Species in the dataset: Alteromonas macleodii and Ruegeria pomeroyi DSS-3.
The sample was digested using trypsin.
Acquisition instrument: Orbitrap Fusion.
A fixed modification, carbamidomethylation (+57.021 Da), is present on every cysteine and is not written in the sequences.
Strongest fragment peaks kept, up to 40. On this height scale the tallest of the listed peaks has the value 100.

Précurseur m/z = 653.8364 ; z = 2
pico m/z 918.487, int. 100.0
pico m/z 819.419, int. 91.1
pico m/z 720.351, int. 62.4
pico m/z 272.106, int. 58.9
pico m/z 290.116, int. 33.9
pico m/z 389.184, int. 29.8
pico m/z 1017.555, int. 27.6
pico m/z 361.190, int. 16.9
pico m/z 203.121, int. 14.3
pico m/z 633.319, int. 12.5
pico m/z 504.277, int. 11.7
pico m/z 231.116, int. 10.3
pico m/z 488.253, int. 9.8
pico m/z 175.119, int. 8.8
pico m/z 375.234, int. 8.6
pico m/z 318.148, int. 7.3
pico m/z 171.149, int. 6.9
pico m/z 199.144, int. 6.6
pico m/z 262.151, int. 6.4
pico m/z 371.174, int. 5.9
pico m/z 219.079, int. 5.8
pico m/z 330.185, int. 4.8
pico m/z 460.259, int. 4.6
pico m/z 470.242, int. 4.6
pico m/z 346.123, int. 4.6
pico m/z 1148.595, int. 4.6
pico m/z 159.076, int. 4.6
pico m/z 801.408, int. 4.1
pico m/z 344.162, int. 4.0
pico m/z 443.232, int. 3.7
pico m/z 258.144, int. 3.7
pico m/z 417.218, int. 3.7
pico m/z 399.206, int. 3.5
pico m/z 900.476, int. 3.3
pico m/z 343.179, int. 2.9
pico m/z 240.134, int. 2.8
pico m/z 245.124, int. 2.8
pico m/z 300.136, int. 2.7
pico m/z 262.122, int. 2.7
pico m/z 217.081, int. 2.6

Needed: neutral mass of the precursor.
1305.658 Da, calculated as (m/z − 1.00728) × 2.

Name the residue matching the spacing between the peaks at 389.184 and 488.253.
Gap of 99.069 observed, consistent with residue mass 99.068 for valine (V).

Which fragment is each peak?
y1 175.119, y2 262.151, y3 375.234, y4 504.277, y5 633.319, y6 720.351, y7 819.419, y8 918.487, y9 1017.555, y10 1148.595, b2 159.076, b3 290.116, b4 389.184, b5 488.253, y2-NH3 245.124, y7-H2O 801.408, y8-H2O 900.476, b3-H2O 272.106, b4-H2O 371.174, b5-H2O 470.242, a3 262.122, a4 361.190, a5 460.259, int VV-CO 171.149, int VV 199.144, int MV-CO 203.121, int SE 217.081, int SM 219.079, int MV 231.116, int SMV-H2O 300.136, int SMV 318.148, int MVV 330.185, int SEE 346.123, int SMVV 417.218

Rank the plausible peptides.
ASMVVVSEELSR
Confidence: firm, 99%
Other candidates: none

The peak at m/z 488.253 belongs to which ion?
The ion b5 gives the peak at m/z 488.253; it corresponds to the first 5 residues (ASMVV), charge 1+.